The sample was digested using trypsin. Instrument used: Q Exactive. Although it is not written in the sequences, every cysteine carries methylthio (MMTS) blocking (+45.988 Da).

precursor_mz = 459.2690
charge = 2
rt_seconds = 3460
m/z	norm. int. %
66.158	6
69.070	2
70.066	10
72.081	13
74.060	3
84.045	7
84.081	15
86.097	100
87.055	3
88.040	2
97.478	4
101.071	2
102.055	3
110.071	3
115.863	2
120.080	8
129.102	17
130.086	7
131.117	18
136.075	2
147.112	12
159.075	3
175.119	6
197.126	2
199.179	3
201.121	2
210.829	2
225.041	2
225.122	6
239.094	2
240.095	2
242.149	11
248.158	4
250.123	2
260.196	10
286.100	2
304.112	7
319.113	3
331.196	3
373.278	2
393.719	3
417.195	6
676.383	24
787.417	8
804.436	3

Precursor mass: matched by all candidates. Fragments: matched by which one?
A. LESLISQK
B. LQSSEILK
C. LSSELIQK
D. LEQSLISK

B: LQSSEILK. Match counts for b and y ions: 2 for A, 6 for B, 4 for C and 2 for D.

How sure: near certain, 99%
Fragment annotation: 86.097 -> imm L/I, 676.383 -> y6, 129.102 -> y1-H2O, 84.081 -> imm K-NH3, 147.112 -> y1, 242.149 -> b2, 260.196 -> y2, 787.417 -> y7-NH3, 84.045 -> imm E-H2O, 130.086 -> y1-NH3, 304.112 -> SSE internal, 417.195 -> SSEI internal, 225.122 -> b2-NH3, 393.719 -> y7-H2O^2, 804.436 -> y7, 102.055 -> imm E, 101.071 -> imm Q, 286.100 -> SSE-H2O internal, 373.278 -> y3